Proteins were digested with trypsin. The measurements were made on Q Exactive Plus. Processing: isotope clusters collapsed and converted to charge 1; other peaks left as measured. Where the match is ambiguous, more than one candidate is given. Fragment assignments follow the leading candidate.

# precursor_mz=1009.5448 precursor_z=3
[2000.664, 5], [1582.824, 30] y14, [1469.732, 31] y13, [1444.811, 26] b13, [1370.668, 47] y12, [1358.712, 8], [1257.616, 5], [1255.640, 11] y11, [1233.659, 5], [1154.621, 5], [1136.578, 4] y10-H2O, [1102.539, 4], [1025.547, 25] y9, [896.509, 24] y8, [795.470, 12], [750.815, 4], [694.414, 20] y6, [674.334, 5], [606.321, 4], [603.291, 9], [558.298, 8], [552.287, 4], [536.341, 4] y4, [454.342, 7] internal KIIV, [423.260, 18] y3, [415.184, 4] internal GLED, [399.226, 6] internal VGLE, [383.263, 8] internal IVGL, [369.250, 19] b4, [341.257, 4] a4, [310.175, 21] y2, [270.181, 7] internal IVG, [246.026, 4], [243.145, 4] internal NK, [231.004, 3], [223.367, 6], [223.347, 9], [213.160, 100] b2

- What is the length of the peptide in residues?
  It has 27 residues.

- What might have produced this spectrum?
  VIVGLEDLSYNKIIVDTEETTGTLLYK
Est. probability: 98%

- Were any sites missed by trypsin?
  The sequence shows 1: after K12.